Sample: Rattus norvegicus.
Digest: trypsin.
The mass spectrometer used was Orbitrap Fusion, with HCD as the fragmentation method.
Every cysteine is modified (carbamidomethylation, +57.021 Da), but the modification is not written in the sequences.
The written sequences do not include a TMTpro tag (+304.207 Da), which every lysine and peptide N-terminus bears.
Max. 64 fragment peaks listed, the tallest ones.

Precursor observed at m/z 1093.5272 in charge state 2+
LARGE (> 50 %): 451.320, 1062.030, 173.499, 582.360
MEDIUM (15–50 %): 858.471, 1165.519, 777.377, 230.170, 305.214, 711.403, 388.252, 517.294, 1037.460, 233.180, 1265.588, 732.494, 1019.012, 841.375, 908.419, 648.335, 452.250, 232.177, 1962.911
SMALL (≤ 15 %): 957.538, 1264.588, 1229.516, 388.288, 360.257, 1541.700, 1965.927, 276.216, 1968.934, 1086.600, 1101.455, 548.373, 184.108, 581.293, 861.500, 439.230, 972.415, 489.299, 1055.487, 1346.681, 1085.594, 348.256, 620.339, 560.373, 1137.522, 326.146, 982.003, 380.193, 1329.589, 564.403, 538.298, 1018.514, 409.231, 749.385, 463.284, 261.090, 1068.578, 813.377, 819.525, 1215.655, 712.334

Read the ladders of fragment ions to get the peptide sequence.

Precursor record: m/z 1093.5272 | charge 2+ | neutral mass 2185.040 Da.

y series, reading in from the C-terminus, initial value water plus a proton (19.018):
y1 451.320: +432.302 = K(+304.21)
y2 582.360: +131.040 = M
y3 711.403: +129.043 = E
y4 858.471: +147.068 = F
y5 957.538: +99.067 = V
y6 1085.594: +128.056 = Q
The last y ion falls 1100.45 short of MH+, which corresponds to an unassigned stretch

From a start of one proton (1.007), the b ions read from the N-terminal end:
b1 452.250: +451.243 = M(+15.99) with the terminal +304.21
b2 581.293: +129.043 = E
b3 712.334: +131.041 = M
b4 841.375: +129.041 = E
b5 972.415: +131.040 = M
b6 1101.455: +129.040 = E
b7 1229.516: +128.061 = Q

Peptide match M[Oxidation]EMEMEQVFEMK; calc. mass 2185.042 Da.

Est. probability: 99%
Labelled peaks:
305.214: whole tag
451.320: y1
452.250: b1
517.294: b2-CH4SO
581.293: b2
582.360: y2
648.335: b3-CH4SO
711.403: y3
712.334: b3
777.377: b4-CH4SO
813.377: a4
841.375: b4
858.471: y4
908.419: b5-CH4SO
957.538: y5
972.415: b5
1037.460: b6-CH4SO
1068.578: y6-NH3
1085.594: y6
1086.600: y6 isotope
1101.455: b6
1165.519: b7-CH4SO
1229.516: b7
1264.588: b8-CH4SO